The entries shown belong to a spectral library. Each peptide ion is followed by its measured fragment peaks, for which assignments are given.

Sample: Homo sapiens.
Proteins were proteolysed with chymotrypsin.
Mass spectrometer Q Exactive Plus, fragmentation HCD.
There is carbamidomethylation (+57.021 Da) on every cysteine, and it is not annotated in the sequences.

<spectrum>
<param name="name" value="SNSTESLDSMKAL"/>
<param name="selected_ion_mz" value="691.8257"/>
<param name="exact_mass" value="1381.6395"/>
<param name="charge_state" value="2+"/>
<productMz>129.102 202.082 331.234 182.081 136.076 864.448 1102.485 210.025 479.240 1181.581 993.493 203.139 664.338 1094.542 157.061 327.129 200.103 132.102 120.081 185.055 447.188 419.194 549.304 104.053 289.113 1182.559 733.353 245.076 110.071 165.054 115.050 271.104 244.093 102.055 478.235 150.058 1050.471 964.443 446.186 355.124 777.411 201.123 166.086 372.151 429.180 862.404 1103.474 288.119 174.087 963.433 300.119 101.071 747.284 199.070 354.139 173.128 272.088 418.199 345.141 260.143 955.459 850.880 270.108 533.236</productMz>
<intensity>1.00 0.70 0.32 0.30 0.29 0.29 0.22 0.21 0.21 0.21 0.21 0.20 0.20 0.20 0.17 0.16 0.15 0.15 0.15 0.15 0.14 0.14 0.14 0.13 0.13 0.13 0.13 0.12 0.12 0.12 0.12 0.11 0.11 0.11 0.11 0.11 0.11 0.11 0.11 0.10 0.10 0.10 0.10 0.09 0.09 0.09 0.09 0.09 0.09 0.08 0.08 0.08 0.08 0.08 0.08 0.07 0.07 0.07 0.07 0.07 0.07 0.07 0.07 0.07</intensity>
<ann>"" "b2" "y3" "" "" "y8" "" "" "" "y11" "y9" "y2" "y6" "y10" "" "" "" "y1" "" "b2-NH3" "int LDSM" "" "y5" "immonium M" "b3" "" "" "" "" "" "" "b3-H2O" "" "immonium E" "" "" "" "" "" "" "y7" "" "" "b4-H2O" "" "" "" "" "a2" "" "" "" "" "" "" "" "b3-NH3" "" "" "" "" "" "" ""</ann>
</spectrum>
Estimated confidence: 0.99

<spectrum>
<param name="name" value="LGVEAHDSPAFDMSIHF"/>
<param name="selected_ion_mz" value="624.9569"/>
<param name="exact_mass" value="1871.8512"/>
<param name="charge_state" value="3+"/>
<productMz>120.081 303.144 110.071 977.467 809.375 749.326 634.299 896.394 503.259 171.112 129.102 285.133 696.290 880.387 864.375 263.101 416.228 338.182 791.362 702.302 584.247 1064.471 807.359 797.847 722.339 143.118 967.424 104.053 731.313 209.103 1266.518 253.093 169.097 609.262 540.204 466.235 235.107 878.388 439.719 340.125 1457.618 1151.516 156.076 508.214 219.079 338.144 469.221 251.151 166.086 120.072 188.070 639.271 391.196 949.457 852.376 441.227 475.239 115.086 607.317 1126.464 316.096 257.140 431.196 1239.556</productMz>
<intensity>1.00 0.99 0.65 0.39 0.36 0.33 0.24 0.22 0.20 0.16 0.15 0.14 0.14 0.12 0.11 0.11 0.10 0.09 0.09 0.08 0.08 0.08 0.07 0.07 0.07 0.07 0.07 0.07 0.07 0.07 0.06 0.06 0.06 0.06 0.06 0.06 0.06 0.06 0.06 0.06 0.06 0.06 0.05 0.05 0.05 0.05 0.05 0.05 0.05 0.05 0.05 0.05 0.05 0.05 0.05 0.05 0.05 0.05 0.05 0.04 0.04 0.04 0.04 0.04</intensity>
<ann>"immonium F" "y2" "immonium H" "b10" "b8" "y6" "y5" "y7" "y4" "b2" "" "y2-H2O" "" "y16^2" "" "int FD" "y3" "int SIH" "b8-H2O" "y12^2" "" "" "" "" "b7" "a2" "y8" "immonium M" "y6-H2O" "int AH" "" "int HD" "int PA" "" "" "" "int FD-CO" "y7-H2O" "" "int HDS" "b14" "y10" "" "" "int MS" "int EAH" "int MSIH" "int IH" "y1" "" "" "" "" "" "" "" "" "" "b6" "" "" "" "" "b12"</ann>
</spectrum>
Estimated confidence: 0.99